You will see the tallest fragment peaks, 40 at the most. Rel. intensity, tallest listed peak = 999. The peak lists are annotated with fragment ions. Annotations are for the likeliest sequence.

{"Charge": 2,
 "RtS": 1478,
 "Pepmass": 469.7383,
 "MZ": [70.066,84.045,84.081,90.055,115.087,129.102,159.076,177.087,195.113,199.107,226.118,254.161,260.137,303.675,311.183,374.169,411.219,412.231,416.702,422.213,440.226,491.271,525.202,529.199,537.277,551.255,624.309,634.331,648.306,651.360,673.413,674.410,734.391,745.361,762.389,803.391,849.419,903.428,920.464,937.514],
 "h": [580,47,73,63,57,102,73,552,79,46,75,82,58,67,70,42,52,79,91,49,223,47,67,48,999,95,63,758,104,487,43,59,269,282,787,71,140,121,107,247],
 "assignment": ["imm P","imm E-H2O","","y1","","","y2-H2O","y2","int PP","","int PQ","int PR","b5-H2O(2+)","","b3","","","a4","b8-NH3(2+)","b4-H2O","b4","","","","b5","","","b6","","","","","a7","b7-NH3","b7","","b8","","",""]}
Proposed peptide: GPREPPQSA
Certainty: 0.99
Could also be: n/a
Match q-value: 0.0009
Protein: Inner centromere protein (INCENP, Q9NQS7)
Location: 439-447
Protein's organism: Homo sapiens
Precursor neutral mass: 937.462 Da
Residues the ladder does not order: G1-R3

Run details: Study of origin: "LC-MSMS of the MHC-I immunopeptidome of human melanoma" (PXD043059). Organism(s): Homo sapiens. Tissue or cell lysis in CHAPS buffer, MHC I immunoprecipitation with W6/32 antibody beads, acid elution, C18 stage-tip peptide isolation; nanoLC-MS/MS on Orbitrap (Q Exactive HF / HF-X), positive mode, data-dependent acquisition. Conditions of this sample: extract: MHC class I immunoprecipitated peptides. No protease was used to prepare these peptides.